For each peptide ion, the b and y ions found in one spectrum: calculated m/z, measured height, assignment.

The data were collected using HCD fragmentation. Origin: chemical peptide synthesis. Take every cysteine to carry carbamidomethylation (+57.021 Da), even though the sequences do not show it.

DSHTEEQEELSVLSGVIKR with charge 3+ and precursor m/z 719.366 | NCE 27
175.119 11.6 = y1
286.698 4.0 = y5(2+)
303.214 5.6 = y2
330.214 14.2 = y6(2+)
340.125 18.2 = b3
386.756 30.4 = y7(2+)
414.162 3.5 = b7(2+)
416.298 11.4 = y3
436.290 13.6 = y8(2+)
441.173 10.7 = b4
478.683 15.4 = b8(2+)
479.806 23.0 = y9(2+)
515.366 8.8 = y4
536.348 13.2 = y10(2+)
543.205 39.3 = b9(2+)
570.215 8.3 = b5
572.388 61.9 = y5
599.747 19.3 = b10(2+)
600.869 3.4 = y11(2+)
643.263 28.8 = b11(2+)
659.420 100.0 = y6
699.258 10.0 = b6
729.420 8.7 = y13(2+)
749.339 8.3 = b13(2+)
772.504 93.3 = y7
792.855 5.3 = b14(2+)
793.941 11.4 = y14(2+)
827.317 13.2 = b7
858.462 21.2 = y15(2+)
871.572 25.0 = y8
908.986 42.0 = y16(2+)
956.359 16.8 = b8
958.604 52.6 = y9
1071.688 9.6 = y10
1085.402 31.5 = b9
1198.486 12.3 = b10
1285.518 14.0 = b11
1384.586 3.7 = b12

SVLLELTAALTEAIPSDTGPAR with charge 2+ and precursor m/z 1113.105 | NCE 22
175.119 1.9 = y1
300.192 1.8 = b3
400.230 1.9 = y4
501.278 2.5 = y5
542.318 2.4 = b5
655.403 2.2 = b6
756.450 2.8 = b7
800.390 100.0 = y8
827.487 3.6 = b8
898.524 12.3 = b9
913.474 18.3 = y9
984.511 13.2 = y10
1011.608 10.9 = b10
1214.601 19.3 = y12
1241.699 2.2 = b12
1312.736 16.6 = b13
1327.685 11.5 = y13
1398.722 10.1 = y14
1425.820 10.4 = b14
1469.759 6.6 = y15
1570.807 3.1 = y16
1683.891 2.1 = y17
1812.934 1.6 = y18

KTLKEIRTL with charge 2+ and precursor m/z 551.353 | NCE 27
230.150 16.8 = b2
343.234 9.8 = b3
380.240 7.5 = y6(2+)
389.251 8.9 = y3
435.282 14.6 = b7(2+)
436.782 20.4 = y7(2+)
471.329 16.5 = b4
485.806 5.7 = b8(2+)
487.306 67.8 = y8(2+)
502.335 38.6 = y4
631.377 64.0 = y5
759.472 63.2 = y6
872.556 96.8 = y7
973.604 100.0 = y8

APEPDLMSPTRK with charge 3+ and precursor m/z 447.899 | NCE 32
147.113 5.5 = y1
169.097 14.9 = b2
251.161 22.9 = y4(2+)
294.677 17.1 = y5(2+)
298.140 10.6 = b3
303.214 1.3 = y2
360.197 3.5 = y6(2+)
404.262 10.5 = y3
416.739 6.3 = y7(2+)
474.253 5.0 = y8(2+)
501.314 96.7 = y4
510.219 10.5 = b5
522.779 45.9 = y9(2+)
587.300 2.7 = y10(2+)
588.346 100.0 = y5
623.304 25.1 = b6
635.827 3.2 = y11(2+)
719.387 36.2 = y6
754.344 4.6 = b7
832.471 15.5 = y7
947.498 11.5 = y8
1044.551 13.2 = y9

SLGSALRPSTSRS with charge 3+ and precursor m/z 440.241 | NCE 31
106.050 0.5 = y1
201.123 6.1 = b2
258.145 0.9 = b3
262.151 0.1 = y2
317.661 0.3 = y6(2+)
345.177 0.1 = b4
349.183 0.2 = y3
395.712 0.6 = y7(2+)
450.231 0.2 = y4
452.254 2.0 = y8(2+)
487.773 4.6 = y9(2+)
529.285 0.2 = b11(2+)
531.289 7.2 = y10(2+)
537.263 0.2 = y5
559.799 100.0 = y11(2+)
607.336 0.2 = b12(2+)
616.341 2.2 = y12(2+)
634.315 4.5 = y6

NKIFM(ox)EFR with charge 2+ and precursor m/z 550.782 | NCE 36
175.119 26.0 = y1
243.145 62.7 = b2
322.187 76.4 = y2
356.229 49.7 = b3
373.171 3.2 = y5(2+)
451.230 14.9 = y3
493.760 12.0 = y7(2+)
503.298 3.5 = b4
598.265 16.7 = y4
745.334 100.0 = y5
858.418 64.1 = y6
986.513 0.7 = y7

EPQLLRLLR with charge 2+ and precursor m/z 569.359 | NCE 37
175.119 28.6 = y1
227.103 1.0 = b2
279.198 0.3 = y4(2+)
288.203 3.9 = y2
335.740 0.7 = y5(2+)
355.161 1.3 = b3
392.282 2.2 = y6(2+)
401.287 7.5 = y3
456.311 2.5 = y7(2+)
468.245 0.6 = b4
482.303 0.4 = b8(2+)
504.837 100.0 = y8(2+)
557.388 1.0 = y4
581.329 0.3 = b5
670.472 1.4 = y5
737.430 2.0 = b6
783.556 1.3 = y6
850.515 1.9 = b7
911.615 0.9 = y7
963.599 3.8 = b8
1008.668 0.2 = y8

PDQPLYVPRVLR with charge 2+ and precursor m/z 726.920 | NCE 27
175.119 7.4 = y1
213.087 1.9 = b2
288.203 0.3 = y2
341.146 5.9 = b3
438.198 0.3 = b4
551.282 0.5 = b5
556.851 6.0 = y9(2+)
620.880 100.0 = y10(2+)
640.425 2.1 = y5
678.393 1.8 = y11(2+)
714.346 1.2 = b6
739.494 1.6 = y6
813.414 1.2 = b7
902.557 1.3 = y7
1015.641 0.6 = y8
1112.694 3.7 = y9
1278.720 3.8 = b11

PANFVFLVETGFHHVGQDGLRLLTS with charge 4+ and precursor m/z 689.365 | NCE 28
106.050 5.8 = y1
169.097 18.5 = b2
207.098 14.5 = y2
283.140 24.2 = b3
430.208 32.3 = b4
529.277 55.1 = b5
546.290 2.8 = y15(3+)
579.973 8.9 = y16(3+)
589.367 4.0 = y5
622.987 7.0 = y17(3+)
627.653 2.5 = b17(3+)
648.357 17.2 = y12(2+)
656.010 11.5 = y18(3+)
676.345 91.0 = b6
693.704 3.2 = y19(3+)
702.451 2.6 = y6
716.886 19.2 = y13(2+)
730.372 1.6 = b13(2+)
742.727 4.7 = y20(3+)
759.472 24.5 = y7
774.731 1.3 = b21(3+)
775.750 1.9 = y21(3+)
789.429 56.4 = b7
790.421 36.1 = y14(2+)
798.902 4.8 = b14(2+)
812.425 2.7 = b22(3+)
818.931 52.0 = y15(2+)
824.773 1.8 = y22(3+)
848.436 1.7 = b15(2+)
850.120 4.9 = b23(3+)
862.787 1.7 = y23(3+)
869.455 83.1 = y16(2+)
874.499 13.2 = y8
876.946 1.4 = b16(2+)
883.803 1.8 = b24(3+)
886.466 3.9 = y24(3+)
888.498 10.0 = b8
933.977 100.0 = y17(2+)
983.511 54.5 = y18(2+)
1002.558 4.2 = y9
1017.540 3.3 = b9
1040.053 13.1 = y19(2+)
1059.579 19.9 = y10
1113.587 12.7 = y20(2+)
1158.648 9.4 = y11
1163.121 3.4 = y21(2+)
1295.707 9.2 = y12

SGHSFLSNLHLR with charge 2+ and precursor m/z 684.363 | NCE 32
175.119 85.3 = y1
282.120 73.5 = b3
288.203 12.4 = y2
369.152 39.7 = b4
425.262 14.7 = y3
516.220 18.3 = b5
538.346 11.3 = y4
612.336 35.1 = y10(2+)
629.304 12.4 = b6
739.421 62.1 = y6
852.505 66.7 = y7
943.463 8.0 = b9
999.573 76.5 = y8
1086.605 100.0 = y9

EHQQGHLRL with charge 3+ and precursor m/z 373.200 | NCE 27
132.102 54.7 = y1
267.109 27.0 = b2
269.677 37.1 = y4(2+)
288.203 54.3 = y2
298.187 16.8 = y5(2+)
401.287 100.0 = y3
426.246 10.6 = y7(2+)
494.775 26.5 = y8(2+)
538.346 25.8 = y4
595.367 40.5 = y5
723.426 14.3 = y6

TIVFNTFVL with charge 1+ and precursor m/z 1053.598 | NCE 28
215.139 68.9 = b2
231.170 7.1 = y2
314.207 100.0 = b3
378.239 6.6 = y3
461.276 47.6 = b4
479.286 6.8 = y4
575.319 38.4 = b5
676.366 72.7 = b6
740.398 10.2 = y6
823.435 31.2 = b7
922.503 18.7 = b8

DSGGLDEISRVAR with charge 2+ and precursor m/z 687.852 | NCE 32
175.119 22.1 = y1
203.066 1.2 = b2
246.156 2.8 = y2
317.109 7.5 = b4
345.224 1.3 = y3
351.224 5.6 = y6(2+)
415.746 38.3 = y7(2+)
430.193 1.9 = b5
473.259 2.2 = y8(2+)
558.312 1.8 = y10(2+)
586.823 6.1 = y11(2+)
588.358 1.7 = y5
630.339 100.0 = y12(2+)
674.263 1.9 = b7
701.442 2.3 = y6
830.484 1.3 = y7
945.511 1.9 = y8
1030.480 1.6 = b10
1129.548 2.1 = b11
1200.585 8.6 = b12

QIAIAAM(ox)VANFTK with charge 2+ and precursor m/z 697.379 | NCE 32
147.113 12.2 = y1
242.150 46.0 = b2
248.160 16.1 = y2
313.187 55.5 = b3
395.229 16.9 = y3
413.710 1.8 = y7(2+)
426.271 7.0 = b4
449.229 3.0 = y8(2+)
484.747 3.1 = y9(2+)
497.308 1.4 = b5
509.272 28.1 = y4
541.289 1.2 = y10(2+)
580.309 35.2 = y5
679.377 30.9 = y6
826.413 24.5 = y7
897.450 53.0 = y8
968.487 100.0 = y9
1081.571 30.7 = y10
1152.608 59.7 = y11